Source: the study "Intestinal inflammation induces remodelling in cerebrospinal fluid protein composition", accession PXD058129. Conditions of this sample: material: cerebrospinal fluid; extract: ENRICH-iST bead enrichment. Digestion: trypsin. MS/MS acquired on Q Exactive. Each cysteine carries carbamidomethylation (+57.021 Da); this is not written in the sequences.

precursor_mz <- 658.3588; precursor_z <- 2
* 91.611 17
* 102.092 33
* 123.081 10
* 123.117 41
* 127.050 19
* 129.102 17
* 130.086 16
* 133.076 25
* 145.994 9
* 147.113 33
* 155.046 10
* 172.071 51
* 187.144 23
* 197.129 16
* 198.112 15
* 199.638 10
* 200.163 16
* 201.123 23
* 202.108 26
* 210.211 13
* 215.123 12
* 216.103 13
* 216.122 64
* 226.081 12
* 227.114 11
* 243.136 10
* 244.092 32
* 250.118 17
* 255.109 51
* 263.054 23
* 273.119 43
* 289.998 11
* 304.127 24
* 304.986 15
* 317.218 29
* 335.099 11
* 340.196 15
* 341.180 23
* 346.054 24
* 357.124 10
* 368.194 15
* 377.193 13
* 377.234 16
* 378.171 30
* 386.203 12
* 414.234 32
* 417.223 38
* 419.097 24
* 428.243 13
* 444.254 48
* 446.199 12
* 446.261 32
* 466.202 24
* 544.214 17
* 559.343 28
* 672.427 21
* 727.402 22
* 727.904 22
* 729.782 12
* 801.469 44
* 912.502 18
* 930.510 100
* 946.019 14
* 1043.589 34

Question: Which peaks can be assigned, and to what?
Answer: 930.510 -> y8, 255.109 -> b3-H2O, 172.071 -> b2, 801.469 -> y7, 273.119 -> b3, 1043.589 -> y9, 147.113 -> y1, 446.261 -> y4, 317.218 -> y3, 559.343 -> y5, 672.427 -> y6, 912.502 -> y8-H2O, 129.102 -> y1-H2O, 130.086 -> y1-NH3, 368.194 -> b4-H2O, 428.243 -> y4-H2O, 386.203 -> b4, 155.046 -> b2-NH3

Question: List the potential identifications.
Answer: GNTLEEILEGLK
Conf.: near certain
Other possibilities: none close

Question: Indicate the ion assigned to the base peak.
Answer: Assignment for m/z 930.510: y8, i.e. the last 8 residues (EEILEGLK), charge 1+.

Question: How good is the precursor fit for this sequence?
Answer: The m/z calculates to 658.3588, so the error is 0.0 ppm.

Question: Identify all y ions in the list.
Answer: y1, y3, y4, y5, y6, y7, y8 and y9.

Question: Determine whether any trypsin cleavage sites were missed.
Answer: No, none.